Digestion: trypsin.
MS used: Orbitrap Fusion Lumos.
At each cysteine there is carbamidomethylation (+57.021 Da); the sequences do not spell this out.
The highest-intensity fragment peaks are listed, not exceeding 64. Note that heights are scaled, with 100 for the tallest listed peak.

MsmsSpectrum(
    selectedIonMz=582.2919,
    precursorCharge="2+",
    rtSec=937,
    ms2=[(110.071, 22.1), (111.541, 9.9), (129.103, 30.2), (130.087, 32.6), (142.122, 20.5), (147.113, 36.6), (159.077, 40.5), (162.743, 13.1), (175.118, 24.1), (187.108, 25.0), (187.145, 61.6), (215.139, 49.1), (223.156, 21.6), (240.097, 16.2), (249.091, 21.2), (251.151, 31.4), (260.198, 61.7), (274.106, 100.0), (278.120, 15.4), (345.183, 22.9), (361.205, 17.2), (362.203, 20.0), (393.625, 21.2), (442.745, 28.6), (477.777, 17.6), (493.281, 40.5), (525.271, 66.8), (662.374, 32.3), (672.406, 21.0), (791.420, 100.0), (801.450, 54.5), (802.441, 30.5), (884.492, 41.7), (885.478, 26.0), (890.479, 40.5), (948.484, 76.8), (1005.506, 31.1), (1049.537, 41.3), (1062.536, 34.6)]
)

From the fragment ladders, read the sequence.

For the precursor at m/z 582.2919 in charge state 2+, the neutral mass is 1162.569 Da.

Here is the y series, read from the C-terminus and starting from water plus a proton (19.018):
y1 147.113: +128.095 = K
y2 260.198: +113.085 = L/I
y? 662.374: +402.176 = an open gap
y? 791.420: +129.046 = E
y? 890.479: +99.059 = V
y? 1005.506: +115.027 = D
y? 1062.536: +57.030 = G
Spacing between the final y ion and MH+: 101.04 = T

Stepping through the b ions from the N-terminus, beginning from a proton (1.007):
b2 159.077: +158.070 = a mass that would fit A + S, or G + T
b3 274.106: +115.029 = D

Result: TGDVE[gap 402.176]LK, incomplete where a mass is shown. L is written for L/I.

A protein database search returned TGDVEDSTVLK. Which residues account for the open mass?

- DSTV: calculated 402.175, observed 402.176
Whole peptide: calculated 1162.572 Da, measured 1162.569.

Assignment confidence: 0.99
Peak labels: y1-H2O at 129.10, y1-NH3 at 130.09, y1 at 147.11, b2 at 159.08, y2 at 260.20, b3 at 274.11, y6 at 662.37, y7 at 791.42, y8 at 890.48, y9 at 1005.51, y10 at 1062.54
Likely co-fragmented peptide: ITM(+15.99)ENQGILK, charge 2, m/z 581.81; its peaks: b2 at 215.14, y6 at 672.41, y7 at 801.45, y8 at 948.48, y9 at 1049.54